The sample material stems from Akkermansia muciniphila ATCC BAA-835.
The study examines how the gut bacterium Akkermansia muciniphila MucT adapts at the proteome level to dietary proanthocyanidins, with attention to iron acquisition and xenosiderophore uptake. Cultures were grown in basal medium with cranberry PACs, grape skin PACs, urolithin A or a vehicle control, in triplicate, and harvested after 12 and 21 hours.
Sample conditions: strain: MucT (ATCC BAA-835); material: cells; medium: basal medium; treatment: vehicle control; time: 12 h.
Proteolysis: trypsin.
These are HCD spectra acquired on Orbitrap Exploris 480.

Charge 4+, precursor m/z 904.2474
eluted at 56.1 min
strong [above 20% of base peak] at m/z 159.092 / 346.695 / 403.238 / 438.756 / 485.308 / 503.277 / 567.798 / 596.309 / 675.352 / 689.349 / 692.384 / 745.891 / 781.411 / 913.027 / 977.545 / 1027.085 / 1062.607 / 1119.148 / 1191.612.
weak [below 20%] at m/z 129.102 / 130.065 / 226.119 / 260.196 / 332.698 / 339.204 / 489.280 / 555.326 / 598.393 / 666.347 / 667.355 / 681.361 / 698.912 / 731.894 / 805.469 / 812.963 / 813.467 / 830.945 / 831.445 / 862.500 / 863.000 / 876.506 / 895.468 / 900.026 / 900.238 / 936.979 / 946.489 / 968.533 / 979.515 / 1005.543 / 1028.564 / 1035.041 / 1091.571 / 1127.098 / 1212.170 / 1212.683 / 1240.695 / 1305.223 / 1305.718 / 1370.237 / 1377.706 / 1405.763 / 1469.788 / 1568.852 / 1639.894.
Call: RPTISHLAEEGWLAVETVIDESVVRDIIPQLK, confident
Chemical formula: C162H265N43O50 | Precursor error: +2.5 ppm | Backbone bonds with an ion: 18 of 31 | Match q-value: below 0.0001 | Protein: ATP phosphoribosyltransferase (hisG, B2UR48) | Protein positions: 243-274 | Order not fixed by the main ion series: R1-S5, I19-D20, E21-I27, P29-Q30, L31-K32
Identified fragments: y2 +LK (260.196), y4 +PQ (485.308), y5 +I (598.393), y12(2+) (698.912), y14(2+) +ID (812.963), y15(2+) +V (862.500), y16(2+) +T (913.027), y17(2+) +E (977.545), y18(2+) +V (1027.085), y19(2+) +A (1062.607), y20(2+) +L (1119.148), y21(2+) +W (1212.170), y22(2+) +G (1240.695), y23(2+) +E (1305.223), b5 (555.326), b6 +H (692.384), b6(2+) (346.695), b7 +L (805.469), b7(2+) (403.238), b8 +A (876.506), b8(2+) (438.756), b9 +E (1005.543), b9(2+) (503.277), b10(2+) +E (567.798), b11 +G (1191.612), b11(2+) (596.309), b12(2+) +W (689.349), b13(2+) +L (745.891), b14(2+) +A (781.411), b15(2+) +V (830.945), b16(2+) +E (895.468), y1-H2O (129.102), y17-H2O(2+) (968.533), b6-NH3 (675.352), b17-H2O(2+) (936.979), int PQ (226.119), int IPQ (339.204), imm. W (159.092), y14(2+) 13C (813.467), b15(2+) 13C (831.445), y15(2+) 13C (863.000), y23(2+) 13C (1305.718)